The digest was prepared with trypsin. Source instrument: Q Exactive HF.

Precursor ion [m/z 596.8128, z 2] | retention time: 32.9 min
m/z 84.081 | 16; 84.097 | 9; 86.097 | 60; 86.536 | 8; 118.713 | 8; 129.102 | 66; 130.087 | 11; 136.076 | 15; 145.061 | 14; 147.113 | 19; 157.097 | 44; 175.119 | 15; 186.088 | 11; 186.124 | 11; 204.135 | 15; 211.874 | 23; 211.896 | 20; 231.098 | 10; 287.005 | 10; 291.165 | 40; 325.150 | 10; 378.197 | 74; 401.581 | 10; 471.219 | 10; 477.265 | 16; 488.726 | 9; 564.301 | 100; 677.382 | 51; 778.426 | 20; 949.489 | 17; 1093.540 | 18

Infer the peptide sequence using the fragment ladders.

For precursor m/z 596.8128 and charge 2+: neutral mass 1191.611 Da.

y series (read from the C-terminus; start 19.018, water plus a proton):
y1 147.113: +128.095 = K
y2 204.135: +57.022 = G
y3 291.165: +87.030 = S
y4 378.197: +87.032 = S
y5 477.265: +99.068 = V
y6 564.301: +87.036 = S
y7 677.382: +113.081 = L/I
y8 778.426: +101.044 = T
y10 949.489: +171.063 = a gap (could be G + N, in either order)
y12 1093.540: +144.051 = a gap (could be G + S, in either order)
From the last y ion up to MH+: 99.08 = V

Result: V[gap 144.051][gap 171.063]TLSVSSGK, incomplete where a mass is shown. Any L could be I.

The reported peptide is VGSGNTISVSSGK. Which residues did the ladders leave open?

144.051 Da is GS, whose residues add up to 144.053.
171.063 Da is GN, whose residues add up to 171.064.
Its calculated mass is 1191.610 Da, and the precursor gives 1191.611.

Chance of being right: 99%
Matched peaks: 147.11 (y1), 204.14 (y2), 291.17 (y3), 378.20 (y4), 477.27 (y5), 564.30 (y6), 677.38 (y7), 778.43 (y8), 949.49 (y10), 1093.54 (y12), 157.10 (b2), 130.09 (y1-NH3), 186.12 (y2-H2O), 129.10 (a2), 145.06 (internal GS), 84.08 (K-NH3 immonium), 86.10 (L/I immonium)